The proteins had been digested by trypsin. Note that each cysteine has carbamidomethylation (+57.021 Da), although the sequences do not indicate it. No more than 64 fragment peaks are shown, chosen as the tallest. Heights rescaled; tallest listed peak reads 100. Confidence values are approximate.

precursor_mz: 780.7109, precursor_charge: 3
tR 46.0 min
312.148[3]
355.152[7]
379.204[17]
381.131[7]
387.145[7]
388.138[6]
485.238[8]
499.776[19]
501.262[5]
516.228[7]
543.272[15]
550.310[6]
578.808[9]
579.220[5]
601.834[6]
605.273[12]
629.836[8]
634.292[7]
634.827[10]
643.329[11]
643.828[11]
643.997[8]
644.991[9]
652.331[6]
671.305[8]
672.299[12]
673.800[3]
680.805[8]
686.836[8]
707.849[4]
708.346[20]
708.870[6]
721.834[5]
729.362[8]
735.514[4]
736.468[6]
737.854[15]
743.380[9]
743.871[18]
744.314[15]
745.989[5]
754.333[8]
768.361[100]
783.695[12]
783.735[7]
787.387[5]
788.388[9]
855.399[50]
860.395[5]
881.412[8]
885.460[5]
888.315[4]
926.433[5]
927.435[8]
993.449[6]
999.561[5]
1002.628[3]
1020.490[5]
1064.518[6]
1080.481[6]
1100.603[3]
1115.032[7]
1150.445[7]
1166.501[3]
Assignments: b3-H2O = 312.15, y3 = 379.20, internal-GEEA = 387.15, b9^2+ = 499.78, b10^2+ = 550.31, b11^2+ = 578.81, b12-NH3^2+ = 634.83, b12^2+ = 643.33, b12^2+ isotope = 643.83, y5 = 671.31, b13^2+ = 707.85, b14^2+ = 743.38, y6 = 768.36, y7 = 855.40, y8 = 926.43, y10-H2O = 1166.50
Call: LTDAQKELVTGEEASPEYFGR
Certainty: 0.90
Competing matches: none in contention
Elemental formula: C102H158N26O37 | Error: -7.4 ppm | Matched intensity: 43% | Bond coverage: 9 of 20 | Neutral mass: 2339.111 Da | Stretches of unproven order: L1-V9, E17-Y18, F19-R21